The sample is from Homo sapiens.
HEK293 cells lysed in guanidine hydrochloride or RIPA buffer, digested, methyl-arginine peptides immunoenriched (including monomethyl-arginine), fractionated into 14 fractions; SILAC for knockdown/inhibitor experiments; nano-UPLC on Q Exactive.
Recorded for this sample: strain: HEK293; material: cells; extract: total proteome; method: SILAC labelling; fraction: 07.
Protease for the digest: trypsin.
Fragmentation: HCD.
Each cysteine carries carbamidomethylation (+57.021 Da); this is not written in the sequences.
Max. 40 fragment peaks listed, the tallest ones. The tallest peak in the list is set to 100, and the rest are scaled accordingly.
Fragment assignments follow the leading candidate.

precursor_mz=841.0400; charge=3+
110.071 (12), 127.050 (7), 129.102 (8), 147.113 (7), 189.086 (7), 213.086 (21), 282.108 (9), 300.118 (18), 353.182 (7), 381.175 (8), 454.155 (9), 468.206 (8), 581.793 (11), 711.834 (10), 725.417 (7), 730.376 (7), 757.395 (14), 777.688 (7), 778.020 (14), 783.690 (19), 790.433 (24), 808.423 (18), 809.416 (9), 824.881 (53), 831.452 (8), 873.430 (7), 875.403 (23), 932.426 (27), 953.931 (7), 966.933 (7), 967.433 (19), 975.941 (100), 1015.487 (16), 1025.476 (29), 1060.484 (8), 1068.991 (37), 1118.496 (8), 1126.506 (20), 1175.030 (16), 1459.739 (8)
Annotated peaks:
* 189.086 = internal TS
* 213.086 = internal N(+0.98)P
* 282.108 = internal PDS-18
* 300.118 = internal PDS
* 454.155 = b5-18
* 581.793 = y10^2
* 711.834 = y12^2
* 783.690 = y21^3
* 824.881 = y14^2
* 875.403 = y15^2
* 932.426 = y16^2
* 966.933 = y17-18^2
* 967.433 = y17-17^2
* 975.941 = y17^2
* 1025.476 = y18^2
* 1060.484 = y19-17^2
* 1068.991 = y19^2
* 1126.506 = y20^2
* 1175.030 = y21^2
Assignment: GN(+0.98)PDSVSNTPEMEQRETTSSTPR (confidence 0.90)
Formula: C99H161N31O44S | Explained intensity: 68% | Protein match: Nuclear valosin-containing protein-like (NVL, O15381) | Location: 130-152 | Residues the ladder does not order: G1-N2, P10-E11, M12-E13, Q14-R23